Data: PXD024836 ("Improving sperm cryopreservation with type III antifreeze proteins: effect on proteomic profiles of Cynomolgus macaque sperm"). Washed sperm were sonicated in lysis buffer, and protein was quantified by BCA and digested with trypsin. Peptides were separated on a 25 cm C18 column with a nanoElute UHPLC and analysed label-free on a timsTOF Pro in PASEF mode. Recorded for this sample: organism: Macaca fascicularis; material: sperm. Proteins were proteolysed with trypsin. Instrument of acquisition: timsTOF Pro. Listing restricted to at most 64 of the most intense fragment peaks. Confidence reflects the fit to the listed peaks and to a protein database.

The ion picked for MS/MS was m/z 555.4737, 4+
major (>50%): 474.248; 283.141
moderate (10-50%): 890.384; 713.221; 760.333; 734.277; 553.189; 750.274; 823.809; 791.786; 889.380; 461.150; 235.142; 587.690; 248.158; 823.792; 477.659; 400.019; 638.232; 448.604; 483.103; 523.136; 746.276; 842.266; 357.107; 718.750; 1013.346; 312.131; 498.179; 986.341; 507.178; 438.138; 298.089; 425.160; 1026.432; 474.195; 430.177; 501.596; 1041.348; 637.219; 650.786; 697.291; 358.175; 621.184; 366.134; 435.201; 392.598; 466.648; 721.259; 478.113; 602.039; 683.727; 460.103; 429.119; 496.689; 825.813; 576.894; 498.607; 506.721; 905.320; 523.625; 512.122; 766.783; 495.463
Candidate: YFYVC[Carbamidomethyl]HYC[Carbamidomethyl]HEGNDPETK, highly likely, 90%
Modifications: carbamidomethylation on C5 and carbamidomethylation on C8; Formula: C98H131N25O31S2; Theoretical neutral mass: 2217.8884 Da; Mass error: -10.2 ppm; Explained intensity: 27%; Observed mass: 2217.866 Da; Stretches of unproven order: Y1-Y3, C5-C8, G11-D13, P14-E15, T16-K17
Fragment ions: y2 (248.158) | y4 (474.248) | y7 (760.333) | y8 (889.380) | y9 (1026.432) | y13(2+) (823.809) | b3 (474.195) | b10-18(2+) (721.259) | a2 (283.141) | internal C[Carbamidomethyl]HY (461.150) | internal C[Carbamidomethyl]HYC[Carbamidomethyl] (621.184)